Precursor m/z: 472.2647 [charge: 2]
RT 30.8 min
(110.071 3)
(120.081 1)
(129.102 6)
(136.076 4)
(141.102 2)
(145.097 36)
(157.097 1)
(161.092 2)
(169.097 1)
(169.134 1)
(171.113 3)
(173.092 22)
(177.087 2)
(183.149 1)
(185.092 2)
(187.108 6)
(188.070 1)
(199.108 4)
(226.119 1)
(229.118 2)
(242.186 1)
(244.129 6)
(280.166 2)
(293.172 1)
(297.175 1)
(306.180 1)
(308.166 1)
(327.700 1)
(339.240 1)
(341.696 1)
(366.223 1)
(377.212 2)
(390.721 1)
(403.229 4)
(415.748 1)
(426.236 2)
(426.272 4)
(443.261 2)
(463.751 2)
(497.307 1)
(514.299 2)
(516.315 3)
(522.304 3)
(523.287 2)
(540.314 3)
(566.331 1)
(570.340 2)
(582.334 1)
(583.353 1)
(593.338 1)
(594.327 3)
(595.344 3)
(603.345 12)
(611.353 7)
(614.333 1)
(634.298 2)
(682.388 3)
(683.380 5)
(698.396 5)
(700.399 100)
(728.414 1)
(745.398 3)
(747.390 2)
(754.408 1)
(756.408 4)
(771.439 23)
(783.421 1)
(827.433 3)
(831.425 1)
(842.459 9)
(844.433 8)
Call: TAAPSLKNAA - 99%
Modifications: none
Chemical formula: C40H70N12O14
Precursor mass error: +1.5 ppm
Bonds covered: 6 of 9
Interpreted peaks:
161.092 → y2
403.229 → y4
516.315 → y5
603.345 → y6
700.399 → y7
771.439 → y8
173.092 → b2
244.129 → b3
293.172 → y6-H2O++
682.388 → y7-H2O
341.696 → y7-H2O++
754.408 → y8-NH3
377.212 → y8-H2O++
226.119 → b3-H2O
523.287 → b6-H2O
145.097 → a2
463.751 → p-NH3++
141.102 → int(AP-CO)
157.097 → int(PS-CO)
169.097 → int(AP)
185.092 → int(PS)
242.186 → int(LK)
426.272 → int(PSLK)
443.261 → int(SLKN)
540.314 → int(PSLKN)
611.353 → int(PSLKNA)

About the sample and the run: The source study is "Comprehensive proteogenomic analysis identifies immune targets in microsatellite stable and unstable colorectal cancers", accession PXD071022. Sample origin: Homo sapiens. Recorded for this sample: material: primary tumor tissue (colon); clinical group: colorectal adenocarcinoma; extract: HLA class I peptides (W6/32 immunoprecipitation). Note that the peptides were measured with no protease digestion. Instrument for these spectra: Orbitrap Ascend.